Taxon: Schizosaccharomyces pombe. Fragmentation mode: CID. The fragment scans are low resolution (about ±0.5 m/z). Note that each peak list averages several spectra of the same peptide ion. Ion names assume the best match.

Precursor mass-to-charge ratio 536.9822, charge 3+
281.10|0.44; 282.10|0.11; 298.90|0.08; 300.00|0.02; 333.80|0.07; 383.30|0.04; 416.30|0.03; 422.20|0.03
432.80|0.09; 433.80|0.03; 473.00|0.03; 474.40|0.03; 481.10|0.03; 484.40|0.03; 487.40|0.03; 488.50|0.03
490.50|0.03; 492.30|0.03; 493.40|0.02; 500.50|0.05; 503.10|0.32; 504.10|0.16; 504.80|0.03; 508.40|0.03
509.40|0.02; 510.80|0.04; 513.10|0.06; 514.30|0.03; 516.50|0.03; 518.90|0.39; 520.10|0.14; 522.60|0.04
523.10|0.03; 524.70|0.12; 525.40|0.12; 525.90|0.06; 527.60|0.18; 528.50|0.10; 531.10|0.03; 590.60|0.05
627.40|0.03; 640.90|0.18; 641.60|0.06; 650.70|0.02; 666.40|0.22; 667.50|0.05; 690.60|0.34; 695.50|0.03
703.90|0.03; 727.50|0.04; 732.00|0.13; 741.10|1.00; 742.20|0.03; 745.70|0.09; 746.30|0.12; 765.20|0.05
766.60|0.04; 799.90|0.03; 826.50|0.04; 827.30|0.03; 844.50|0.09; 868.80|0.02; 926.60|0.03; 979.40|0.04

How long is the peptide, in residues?
It has 14 residues.

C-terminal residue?
Arginine [R].

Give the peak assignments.
m/z 416.30: y3 +LKR
m/z 503.10: y4 +S
m/z 666.40: y5 +Y
m/z 432.80: y7^2 +VV
m/z 640.90: y11^2
m/z 690.60: y12^2 +V
m/z 741.10: y13^2 +T
m/z 844.50: b8
m/z 732.00: y13-18^2
m/z 667.50: y5 13C

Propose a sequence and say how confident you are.
KTVTSLDVVYSLKR
Match confidence: very strong

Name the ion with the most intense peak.
m/z 741.10 corresponds to y13^2, i.e. the last 13 residues (TVTSLDVVYSLKR), charge 2+.

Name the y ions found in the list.
y3, y4, y5, y7, y11, y12 and y13.

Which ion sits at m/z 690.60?
That's y12^2 at m/z 690.60, in other words the last 12 residues (VTSLDVVYSLKR), charge 2+.

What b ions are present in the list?
b8.